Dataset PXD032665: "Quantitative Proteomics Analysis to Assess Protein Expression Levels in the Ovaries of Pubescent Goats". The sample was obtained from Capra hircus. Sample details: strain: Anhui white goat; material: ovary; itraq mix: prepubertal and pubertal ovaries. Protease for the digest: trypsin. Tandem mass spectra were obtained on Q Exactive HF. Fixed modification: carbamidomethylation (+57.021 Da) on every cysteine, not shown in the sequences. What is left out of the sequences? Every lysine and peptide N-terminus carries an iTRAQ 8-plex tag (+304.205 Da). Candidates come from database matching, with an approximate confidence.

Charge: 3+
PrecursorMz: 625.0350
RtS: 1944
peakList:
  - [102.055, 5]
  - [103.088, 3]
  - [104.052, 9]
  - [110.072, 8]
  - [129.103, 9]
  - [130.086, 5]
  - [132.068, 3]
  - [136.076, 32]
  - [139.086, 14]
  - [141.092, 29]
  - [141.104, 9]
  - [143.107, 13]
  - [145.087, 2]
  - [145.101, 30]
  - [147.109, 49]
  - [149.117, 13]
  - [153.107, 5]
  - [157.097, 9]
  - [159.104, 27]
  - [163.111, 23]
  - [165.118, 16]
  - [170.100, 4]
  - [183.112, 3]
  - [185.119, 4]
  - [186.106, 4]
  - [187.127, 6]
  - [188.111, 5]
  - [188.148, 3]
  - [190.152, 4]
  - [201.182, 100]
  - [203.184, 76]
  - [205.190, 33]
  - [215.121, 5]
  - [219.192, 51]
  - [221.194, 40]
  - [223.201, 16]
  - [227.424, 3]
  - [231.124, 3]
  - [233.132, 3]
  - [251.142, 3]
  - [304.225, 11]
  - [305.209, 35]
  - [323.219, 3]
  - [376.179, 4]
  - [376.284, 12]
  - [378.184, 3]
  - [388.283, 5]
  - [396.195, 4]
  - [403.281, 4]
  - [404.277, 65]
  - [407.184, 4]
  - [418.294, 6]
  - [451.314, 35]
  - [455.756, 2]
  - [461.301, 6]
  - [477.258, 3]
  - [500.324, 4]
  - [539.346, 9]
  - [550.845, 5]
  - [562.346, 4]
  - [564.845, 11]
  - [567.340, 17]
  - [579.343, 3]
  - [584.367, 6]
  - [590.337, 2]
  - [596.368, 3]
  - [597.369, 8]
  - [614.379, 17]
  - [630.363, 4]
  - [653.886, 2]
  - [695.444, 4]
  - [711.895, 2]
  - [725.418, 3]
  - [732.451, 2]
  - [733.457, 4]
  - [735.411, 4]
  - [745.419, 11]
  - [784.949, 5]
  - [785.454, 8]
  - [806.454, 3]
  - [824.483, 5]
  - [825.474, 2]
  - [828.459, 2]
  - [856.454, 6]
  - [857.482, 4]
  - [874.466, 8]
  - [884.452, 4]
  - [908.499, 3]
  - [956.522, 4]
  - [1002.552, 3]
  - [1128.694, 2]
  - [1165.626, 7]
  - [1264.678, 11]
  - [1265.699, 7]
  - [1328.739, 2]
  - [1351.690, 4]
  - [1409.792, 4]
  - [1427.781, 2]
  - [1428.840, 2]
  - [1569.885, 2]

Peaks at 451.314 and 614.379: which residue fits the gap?
The residue mass of tyrosine (Y) is 163.063, which matches the gap of 163.065.

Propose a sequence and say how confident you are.
VYKEMYK - near certain, 99%

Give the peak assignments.
immonium E 102.06, immonium M 104.05, immonium Y 136.08, cleaved tag 305.21, a1+ 376.28, b1+ 404.28, y1+ 451.31, b3++ 500.32, a2+ 539.35, b4++ 564.85, b2+ 567.34, y2-H2O+ 596.37, y2+ 614.38, b5++ 630.36, y5++ 653.89, b6++ 711.90, y6++ 735.41, y3+ 745.42, y4-H2O+ 856.45, y4+ 874.47, b4+ 1128.69